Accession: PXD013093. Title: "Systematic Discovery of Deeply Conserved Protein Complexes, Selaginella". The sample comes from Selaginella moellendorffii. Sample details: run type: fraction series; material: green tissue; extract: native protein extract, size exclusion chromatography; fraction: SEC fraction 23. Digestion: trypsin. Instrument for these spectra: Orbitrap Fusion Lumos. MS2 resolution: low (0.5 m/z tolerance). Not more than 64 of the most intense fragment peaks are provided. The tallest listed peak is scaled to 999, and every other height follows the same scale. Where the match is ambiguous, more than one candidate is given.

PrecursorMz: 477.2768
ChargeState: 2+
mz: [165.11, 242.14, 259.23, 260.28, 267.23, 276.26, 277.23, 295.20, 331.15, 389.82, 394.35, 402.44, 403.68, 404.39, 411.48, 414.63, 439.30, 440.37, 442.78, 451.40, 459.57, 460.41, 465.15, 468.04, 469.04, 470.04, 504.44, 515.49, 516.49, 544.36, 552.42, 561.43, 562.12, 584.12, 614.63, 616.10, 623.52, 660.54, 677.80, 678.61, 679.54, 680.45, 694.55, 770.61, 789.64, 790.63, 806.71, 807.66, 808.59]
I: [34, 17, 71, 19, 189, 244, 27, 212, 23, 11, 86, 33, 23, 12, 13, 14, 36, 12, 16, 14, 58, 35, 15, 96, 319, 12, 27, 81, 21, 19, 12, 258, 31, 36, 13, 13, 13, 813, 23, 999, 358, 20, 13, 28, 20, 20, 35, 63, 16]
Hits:
1. FQYLAALK - very strong
Modified residues: none; Theoretical neutral mass: 952.5382 Da; Bonds covered: 7 of 7; Residues whose order the peaks leave open: none
Fragment annotation: 402.44 = y(4); 515.49 = y(5); 678.61 = y(6); 806.71 = y(7); 276.26 = b(2); 439.30 = b(3); 552.42 = b(4); 623.52 = b(5); 694.55 = b(6); 807.66 = b(7); 259.23 = b(2)-17; 790.63 = b(7)-17; 440.37 = b(3) isotope; 516.49 = y(5) isotope; 679.54 = y(6) isotope; 808.59 = b(7) isotope